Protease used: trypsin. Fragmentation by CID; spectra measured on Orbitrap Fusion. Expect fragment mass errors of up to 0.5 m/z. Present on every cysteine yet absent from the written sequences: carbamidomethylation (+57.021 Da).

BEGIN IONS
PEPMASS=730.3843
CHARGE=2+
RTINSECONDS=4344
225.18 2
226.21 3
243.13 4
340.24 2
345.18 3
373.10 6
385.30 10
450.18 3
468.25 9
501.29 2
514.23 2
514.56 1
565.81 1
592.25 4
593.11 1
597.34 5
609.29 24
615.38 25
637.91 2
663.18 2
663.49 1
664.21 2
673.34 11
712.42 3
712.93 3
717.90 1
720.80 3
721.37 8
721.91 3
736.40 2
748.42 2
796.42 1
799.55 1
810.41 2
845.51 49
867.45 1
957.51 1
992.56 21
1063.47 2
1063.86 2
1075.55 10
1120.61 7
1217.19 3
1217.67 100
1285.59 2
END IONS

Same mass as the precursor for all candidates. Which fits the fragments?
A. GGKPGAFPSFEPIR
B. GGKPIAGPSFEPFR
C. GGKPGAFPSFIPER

Result: A, GGKPGAFPSFEPIR. b and y ions matched: 18 for A, 8 for B and 16 for C.

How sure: high, 99%
Interpreted peaks:
m/z 1217.67: y11
m/z 845.51: y7
m/z 615.38: b7
m/z 609.29: y11^2
m/z 992.56: y8
m/z 673.34: y12^2
m/z 385.30: y3
m/z 1075.55: b11
m/z 468.25: b6
m/z 721.37: precursor-H2O^2
m/z 1120.61: y10
m/z 597.34: b7-H2O
m/z 243.13: b3
m/z 226.21: b3-NH3
m/z 712.42: b8
m/z 450.18: b6-H2O
m/z 1285.59: b13
m/z 1063.47: y9
m/z 748.42: y6
m/z 340.24: b4
m/z 225.18: b3-H2O